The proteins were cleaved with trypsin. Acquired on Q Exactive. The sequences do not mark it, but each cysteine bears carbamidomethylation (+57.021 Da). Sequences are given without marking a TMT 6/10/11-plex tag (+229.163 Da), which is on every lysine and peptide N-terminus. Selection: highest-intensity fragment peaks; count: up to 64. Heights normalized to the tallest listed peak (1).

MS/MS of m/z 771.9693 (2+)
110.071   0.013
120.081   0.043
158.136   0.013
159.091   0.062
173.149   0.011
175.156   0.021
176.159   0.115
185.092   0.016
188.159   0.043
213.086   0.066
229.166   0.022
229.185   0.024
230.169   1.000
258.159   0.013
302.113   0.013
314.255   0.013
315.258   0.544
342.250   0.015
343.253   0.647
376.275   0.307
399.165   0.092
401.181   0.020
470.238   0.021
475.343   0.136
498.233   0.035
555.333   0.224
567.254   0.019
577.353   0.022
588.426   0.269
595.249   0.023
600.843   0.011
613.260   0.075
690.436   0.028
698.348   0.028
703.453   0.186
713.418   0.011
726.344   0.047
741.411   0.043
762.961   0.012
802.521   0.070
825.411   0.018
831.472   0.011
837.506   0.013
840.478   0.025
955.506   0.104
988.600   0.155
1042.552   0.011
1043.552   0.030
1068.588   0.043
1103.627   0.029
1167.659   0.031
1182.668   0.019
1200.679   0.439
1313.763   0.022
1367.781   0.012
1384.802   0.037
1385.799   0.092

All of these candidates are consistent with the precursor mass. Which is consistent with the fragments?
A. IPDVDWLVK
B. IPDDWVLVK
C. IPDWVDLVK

Candidate C. Matched b and y fragment ions: 12 for A, 12 for B and 16 for C.

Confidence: very high
Annotated peaks: imm W 159.091; internal PD-28 185.092; internal PD 213.086; tag ion 230.169; internal DW 302.113; a1 315.258; b1 343.253; y1 376.275; internal PDW 399.165; internal DWV 401.181; y2 475.343; internal PDWV 498.233; b3 555.333; y3 588.426; y8^2 600.843; internal PDWVD 613.260; y4 703.453; a4 713.418; internal PDWVDL 726.344; b4 741.411; p-18^2 762.961; y5 802.521; b5 840.478; b6 955.506; y6 988.600; b7 1068.588; y7 1103.627; b8 1167.659; y8-18 1182.668; y8 1200.679